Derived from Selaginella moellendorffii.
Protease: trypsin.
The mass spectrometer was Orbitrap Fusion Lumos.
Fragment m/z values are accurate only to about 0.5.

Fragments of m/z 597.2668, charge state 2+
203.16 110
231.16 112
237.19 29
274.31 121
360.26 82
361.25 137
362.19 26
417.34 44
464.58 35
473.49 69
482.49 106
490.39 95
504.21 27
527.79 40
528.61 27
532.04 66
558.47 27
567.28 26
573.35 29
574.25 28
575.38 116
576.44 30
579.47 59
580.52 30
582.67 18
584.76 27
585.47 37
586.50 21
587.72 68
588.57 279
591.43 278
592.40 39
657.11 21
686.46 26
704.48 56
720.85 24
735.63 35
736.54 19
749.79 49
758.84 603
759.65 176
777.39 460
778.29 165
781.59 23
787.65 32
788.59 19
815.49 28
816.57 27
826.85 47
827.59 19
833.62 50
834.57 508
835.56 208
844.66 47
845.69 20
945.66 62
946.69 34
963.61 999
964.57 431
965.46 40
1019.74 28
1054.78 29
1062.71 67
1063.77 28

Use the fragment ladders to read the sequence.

Neutral mass 1192.519 Da (precursor m/z 597.2668, 2+).

y series | from C-terminus | start H2O + H+ (19.018):
y 361.25: +342.23 = a gap, perhaps R + W
y 490.39: +129.14 = E
y 591.43: +101.04 = T
y 777.39: +185.96 = W
y 834.57: +57.18 = G
y 963.61: +129.04 = E
y 1062.71: +99.10 = V
Remaining mass between the last y ion and MH+: 130.82 = M

b ions, from the N-terminus, starting at a proton (1.007):
b2 231.16: +230.15 = a gap, perhaps D + D, or E + T, or M + V
b3 360.26: +129.10 = E
b4 417.34: +57.08 = G
b6 704.48: +287.14 = a gap, perhaps M + R, or T + W
b7 833.62: +129.14 = E
Remainder from the last b ion to MH+ minus water: 341.90 = a gap, perhaps R + W

These singly charged ions give only part of the sequence: MVEGWTE{342.23}.

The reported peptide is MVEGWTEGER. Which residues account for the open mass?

342.23: GER, 342.165 by calculation
Total: 1192.518 Da calculated, 1192.519 Da from the precursor.

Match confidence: secure, 99%
Fragment ions:
ion	m/z
a2	203.16
b2	231.16
b3	360.26
y3	361.25
y3 iso1	362.19
b4	417.34
y8++	482.49
y4	490.39
y5-H2O	573.35
a5	575.38
b5-H2O	585.47
p-H2O++	588.57
y5	591.43
y5 iso1	592.40
b6-H2O	686.46
b6	704.48
y6	777.39
y6 iso1	778.29
b7-H2O	815.49
b7	833.62
y7	834.57
y7 iso1	835.56
y8	963.61
y8 iso1	964.57
y9	1062.71
y9 iso1	1063.77